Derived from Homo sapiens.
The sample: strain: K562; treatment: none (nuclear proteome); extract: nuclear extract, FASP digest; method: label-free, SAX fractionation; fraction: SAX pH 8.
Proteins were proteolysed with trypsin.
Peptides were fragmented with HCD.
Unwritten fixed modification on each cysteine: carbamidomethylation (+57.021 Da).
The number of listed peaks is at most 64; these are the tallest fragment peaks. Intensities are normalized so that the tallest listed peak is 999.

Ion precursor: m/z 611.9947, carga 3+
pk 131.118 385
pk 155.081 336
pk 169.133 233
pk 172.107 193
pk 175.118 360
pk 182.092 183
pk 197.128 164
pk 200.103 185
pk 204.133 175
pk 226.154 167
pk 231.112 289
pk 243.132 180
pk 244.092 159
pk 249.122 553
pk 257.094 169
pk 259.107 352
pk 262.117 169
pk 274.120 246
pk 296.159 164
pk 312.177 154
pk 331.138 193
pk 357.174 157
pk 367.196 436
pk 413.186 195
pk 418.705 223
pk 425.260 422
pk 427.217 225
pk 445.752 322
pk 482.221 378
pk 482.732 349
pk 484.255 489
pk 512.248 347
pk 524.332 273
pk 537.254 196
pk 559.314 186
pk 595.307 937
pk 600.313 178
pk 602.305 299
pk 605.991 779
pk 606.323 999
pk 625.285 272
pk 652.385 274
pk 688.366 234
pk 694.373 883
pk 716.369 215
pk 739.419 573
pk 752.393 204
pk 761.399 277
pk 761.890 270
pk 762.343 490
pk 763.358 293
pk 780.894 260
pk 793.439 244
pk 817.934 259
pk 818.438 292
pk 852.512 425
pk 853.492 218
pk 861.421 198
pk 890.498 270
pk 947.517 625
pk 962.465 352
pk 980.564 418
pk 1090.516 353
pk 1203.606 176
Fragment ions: a2 at 172.107, y1 at 175.118, b2-H2O at 182.092, b2 at 200.103, b3-NH3 at 296.159, y2 at 312.177, b7-H2O²⁺ at 418.705, y3 at 425.260, b8-H2O²⁺ at 482.732, y4 at 524.332, y9²⁺ at 559.314, parent-H2O³⁺ at 605.991, parent-NH3³⁺ at 606.323, y5 at 652.385, y11-NH3²⁺ at 688.366, y6 at 739.419, y12-H2O²⁺ at 752.393, y12²⁺ at 761.399, y13²⁺ at 817.934, y13²⁺ iso1 at 818.438, y7 at 852.512, y8 at 980.564
ID: QALEQFHQLSQVLHR (near certain)
Precursor error: -1.2 ppm
Protein: Anaphase-promoting complex subunit 2 (ANAPC2, Q9UJX6)
Protein positions: 235-249
Protein's organism: Homo sapiens